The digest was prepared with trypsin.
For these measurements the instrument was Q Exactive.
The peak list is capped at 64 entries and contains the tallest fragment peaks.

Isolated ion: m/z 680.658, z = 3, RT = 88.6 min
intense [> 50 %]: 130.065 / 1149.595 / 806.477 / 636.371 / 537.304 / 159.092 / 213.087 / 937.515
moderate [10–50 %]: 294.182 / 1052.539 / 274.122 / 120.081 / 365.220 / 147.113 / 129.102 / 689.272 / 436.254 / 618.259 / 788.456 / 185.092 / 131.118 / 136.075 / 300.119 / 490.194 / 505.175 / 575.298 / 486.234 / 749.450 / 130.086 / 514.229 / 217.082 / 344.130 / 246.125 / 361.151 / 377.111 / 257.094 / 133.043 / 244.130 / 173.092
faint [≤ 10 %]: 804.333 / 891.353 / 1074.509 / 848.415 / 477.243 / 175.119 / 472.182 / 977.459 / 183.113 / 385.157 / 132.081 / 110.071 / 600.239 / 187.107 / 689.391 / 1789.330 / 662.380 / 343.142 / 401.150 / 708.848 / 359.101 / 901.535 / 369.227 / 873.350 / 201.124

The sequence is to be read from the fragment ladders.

A precursor at m/z 680.658 with charge 3+ means a neutral mass of 2038.952 Da.

y ladder (C-terminus first), start = water + proton (19.018):
y1 147.113: +128.095 = K
y2 294.182: +147.069 = F
y3 365.220: +71.038 = A
y4 436.254: +71.034 = A
y5 537.304: +101.050 = T
y6 636.371: +99.067 = V
y7 749.450: +113.079 = L/I
y8 806.477: +57.027 = G
y9 937.515: +131.038 = M
y10 1052.539: +115.024 = D
y11 1149.595: +97.056 = P
Between the last y ion and the whole peptide (MH+): 890.36 = an unread stretch

b ladder as read from the N-terminus, with a proton (1.007) as the base:
b2 274.122: +273.115 = a gap consistent with C(+57.02) + L/I, or S + W
b3 361.151: +87.029 = S
b4 490.194: +129.043 = E
b5 618.259: +128.065 = Q
b6 804.333: +186.074 = W
b7 891.353: +87.020 = S

Combined: <gap 273.115>SEQWSPDMGLVTAAFK. These steps give only the mass of each gap. L is written for L/I.

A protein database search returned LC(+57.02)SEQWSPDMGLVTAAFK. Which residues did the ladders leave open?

Gap 273.115 -> LC(+57.02) (273.115)
Whole peptide: calculated 2038.949 Da, measured 2038.952.

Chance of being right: 0.99
Annotation: {"Imm-F": 120.081, "y(1)-H2O": 129.102, "y(1)-NH3": 130.086, "Imm-C(cam)": 133.043, "y(1)": 147.113, "Imm-W": 159.092, "int(TA)": 173.092, "y(3)²⁺": 183.113, "int(SP)": 185.092, "int(VT)": 201.124, "int(PD)": 213.087, "int(SE)": 217.082, "int(TAA)": 244.130, "a(2)": 246.125, "b(2)": 274.122, "y(2)": 294.182, "int(SPD)": 300.119, "b(3)-H2O": 343.142, "int(PDM)": 344.130, "int(C(+57.02)SE-H2O)": 359.101, "b(3)": 361.151, "y(3)": 365.220, "int(C(+57.02)SE)": 377.111, "int(PDMG)": 401.150, "y(4)": 436.254, "b(4)-H2O": 472.182, "b(4)": 490.194, "int(PDMGL)": 514.229, "y(5)": 537.304, "y(11)²⁺": 575.298, "b(5)-H2O": 600.239, "b(5)": 618.259, "y(6)": 636.371, "y(7)": 749.450, "y(8)-H2O": 788.456, "b(6)": 804.333, "y(8)": 806.477, "b(7)-H2O": 873.350, "b(7)": 891.353, "y(9)": 937.515, "y(10)": 1052.539, "y(11)": 1149.595}